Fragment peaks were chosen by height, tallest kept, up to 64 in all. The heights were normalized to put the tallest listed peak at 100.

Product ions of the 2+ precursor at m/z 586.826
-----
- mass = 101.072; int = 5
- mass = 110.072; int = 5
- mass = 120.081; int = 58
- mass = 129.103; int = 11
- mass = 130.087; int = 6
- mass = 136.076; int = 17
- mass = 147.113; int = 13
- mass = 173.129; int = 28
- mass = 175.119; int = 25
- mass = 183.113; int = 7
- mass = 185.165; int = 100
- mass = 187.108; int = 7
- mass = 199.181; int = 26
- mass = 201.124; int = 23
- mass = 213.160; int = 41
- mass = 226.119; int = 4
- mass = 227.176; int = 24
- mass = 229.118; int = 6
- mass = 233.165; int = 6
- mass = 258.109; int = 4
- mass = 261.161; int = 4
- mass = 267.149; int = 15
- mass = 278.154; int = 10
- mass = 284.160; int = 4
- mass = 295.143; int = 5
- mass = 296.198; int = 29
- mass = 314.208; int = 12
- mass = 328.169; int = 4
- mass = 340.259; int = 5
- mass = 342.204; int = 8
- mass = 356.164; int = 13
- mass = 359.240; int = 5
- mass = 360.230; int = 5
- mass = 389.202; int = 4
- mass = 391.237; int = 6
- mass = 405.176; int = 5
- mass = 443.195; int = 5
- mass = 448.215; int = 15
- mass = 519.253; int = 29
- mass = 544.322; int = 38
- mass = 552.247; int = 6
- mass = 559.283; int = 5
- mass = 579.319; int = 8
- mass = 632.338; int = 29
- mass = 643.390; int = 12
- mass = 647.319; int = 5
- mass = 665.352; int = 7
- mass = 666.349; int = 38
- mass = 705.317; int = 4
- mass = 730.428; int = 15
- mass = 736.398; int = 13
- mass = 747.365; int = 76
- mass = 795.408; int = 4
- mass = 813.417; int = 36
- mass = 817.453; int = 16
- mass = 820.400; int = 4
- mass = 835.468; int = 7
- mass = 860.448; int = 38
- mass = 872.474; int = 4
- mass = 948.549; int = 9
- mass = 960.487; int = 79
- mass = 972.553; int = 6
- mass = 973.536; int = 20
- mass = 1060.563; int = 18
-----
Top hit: VIFFSSTIMK
Confidence in the match: 99%
Other candidates: -
Molecular formula: C56H89N11O14S | Monoisotopic mass: 1171.6311 Da | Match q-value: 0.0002 | Protein match: WW domain-containing protein (Tb08.5H5.350, Q57UK1) | Taxon: Trypanosoma brucei | Measured neutral mass: 1171.637 Da
Ions assigned: imm. F (120.081), y1-H2O (129.103), y1-NH3 (130.087), y1 (147.113), a2 (185.165), b2 (213.160), y2 (278.154), b3 (360.230), SSTI internal (389.202), y3 (391.237), y5 (579.319), y6 (666.349), y7-H2O (795.408), y7 (813.417), y8 (960.487)

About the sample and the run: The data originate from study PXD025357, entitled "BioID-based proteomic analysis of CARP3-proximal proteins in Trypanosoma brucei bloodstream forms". Sampled organism(s): Trypanosoma brucei. The sample: material: cells; time: bloodstream form. Proteins were cut into peptides with trypsin. The experiment used Q Exactive as its mass spectrometer. Fragment peaks have been charge-reduced to 1+ wherever their charge could be determined.